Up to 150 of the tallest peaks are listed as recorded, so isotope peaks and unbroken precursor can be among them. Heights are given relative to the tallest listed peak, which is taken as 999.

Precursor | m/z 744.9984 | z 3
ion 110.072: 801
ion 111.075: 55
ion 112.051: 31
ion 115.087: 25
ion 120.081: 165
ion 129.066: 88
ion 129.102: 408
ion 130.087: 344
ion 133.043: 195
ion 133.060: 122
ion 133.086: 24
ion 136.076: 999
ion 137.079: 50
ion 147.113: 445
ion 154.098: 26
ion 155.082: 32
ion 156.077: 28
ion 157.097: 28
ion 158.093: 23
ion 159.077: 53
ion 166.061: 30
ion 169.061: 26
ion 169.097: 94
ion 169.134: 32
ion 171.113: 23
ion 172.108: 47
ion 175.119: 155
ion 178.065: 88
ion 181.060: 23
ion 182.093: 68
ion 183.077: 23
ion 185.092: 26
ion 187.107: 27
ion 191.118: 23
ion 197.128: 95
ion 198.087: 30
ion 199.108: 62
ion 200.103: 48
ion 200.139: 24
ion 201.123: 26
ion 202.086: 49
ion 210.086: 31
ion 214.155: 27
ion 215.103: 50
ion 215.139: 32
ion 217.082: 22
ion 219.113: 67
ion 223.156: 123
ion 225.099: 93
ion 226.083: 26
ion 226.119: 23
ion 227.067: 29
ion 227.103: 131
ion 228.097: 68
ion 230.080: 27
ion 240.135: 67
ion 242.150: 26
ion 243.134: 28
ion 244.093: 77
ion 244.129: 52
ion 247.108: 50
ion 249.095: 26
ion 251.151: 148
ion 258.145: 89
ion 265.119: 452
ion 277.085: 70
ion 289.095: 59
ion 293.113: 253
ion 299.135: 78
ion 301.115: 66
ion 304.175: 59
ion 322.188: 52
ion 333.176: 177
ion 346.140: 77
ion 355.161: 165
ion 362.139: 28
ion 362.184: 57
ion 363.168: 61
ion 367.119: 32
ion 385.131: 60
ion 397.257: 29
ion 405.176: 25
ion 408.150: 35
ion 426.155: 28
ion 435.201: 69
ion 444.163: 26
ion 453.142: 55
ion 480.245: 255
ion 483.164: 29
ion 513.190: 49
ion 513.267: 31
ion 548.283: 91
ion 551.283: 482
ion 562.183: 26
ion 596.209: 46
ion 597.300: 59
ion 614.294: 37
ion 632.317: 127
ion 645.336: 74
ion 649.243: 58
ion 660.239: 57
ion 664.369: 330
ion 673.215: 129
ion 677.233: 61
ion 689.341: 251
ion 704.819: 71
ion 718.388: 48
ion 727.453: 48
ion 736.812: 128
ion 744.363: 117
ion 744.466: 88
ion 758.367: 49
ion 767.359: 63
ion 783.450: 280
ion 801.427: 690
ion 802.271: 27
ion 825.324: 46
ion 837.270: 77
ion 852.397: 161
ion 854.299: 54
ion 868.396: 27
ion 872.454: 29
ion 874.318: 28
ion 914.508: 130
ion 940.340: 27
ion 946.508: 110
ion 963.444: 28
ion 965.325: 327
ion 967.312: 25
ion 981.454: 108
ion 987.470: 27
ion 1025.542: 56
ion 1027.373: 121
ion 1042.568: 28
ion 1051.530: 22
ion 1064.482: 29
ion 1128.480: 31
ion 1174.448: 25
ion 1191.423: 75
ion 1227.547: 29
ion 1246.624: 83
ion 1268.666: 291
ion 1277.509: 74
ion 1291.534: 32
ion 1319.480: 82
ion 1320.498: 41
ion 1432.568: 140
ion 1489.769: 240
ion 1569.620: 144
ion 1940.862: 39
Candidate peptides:
* YEC(+57.02)SHC(+57.02)QPEQIHIAFGEK	99%
Chemical formula: C96H141N27O31S2
Calculated monoisotopic mass: 2231.9728 Da
Error: +0.2 ppm
Matched intensity: 62%
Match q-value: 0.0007
Neutral mass: 2231.973 Da
Stretches of unproven order: Y1-E2, S4-H5, P8-E9, G16-E17
Fragment ions: y1 (147.113); y3 (333.176); y4 (480.245); y5 (551.283); y6 (664.369); y7 (801.427); y8 (914.508); y9 (1042.568); y11 (1268.666); y16 (1940.862); b2 (293.113); b3 (453.142); b5 (677.233); b6 (837.270); b7 (965.325); b7(2+) (483.164); b9 (1191.423); b9(2+) (596.209); b10 (1319.480); b10(2+) (660.239); b11 (1432.568); b12 (1569.620); y1-18 (129.102); y1-17 (130.087); y2-18 (258.145); y9-17 (1025.542); y9-17(2+) (513.267); a2 (265.119); a5 (649.243); internal-AF-28 (191.118); internal-PE-28 (199.108); internal-QI-28 (214.155); internal-AF (219.113); internal-IH-28 (223.156); internal-SH (225.099); internal-QP (226.119); internal-PE (227.103); internal-QI (242.150); internal-IH (251.151); internal-C(+57.02)Q (289.095); internal-HIA (322.188); internal-QPE (355.161); internal-C(+57.02)SH-18 (367.119); internal-C(+57.02)SH (385.131); internal-AFGE (405.176); internal-HC(+57.02)Q (426.155); internal-SHC(+57.02)Q (513.190); internal-PEQIHI (718.388); H immonium (110.072); F immonium (120.081); C(cam) immonium (133.043); Y immonium (136.076); H immonium+i (111.075); Y immonium+i (137.079)

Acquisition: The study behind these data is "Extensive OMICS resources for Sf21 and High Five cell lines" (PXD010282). Species listed for the study: Spodoptera frugiperda and Trichoplusia ni. Protease: trypsin. Peaks come from MaxQuant's processed lists, in which most multiply charged fragments are given as 1+.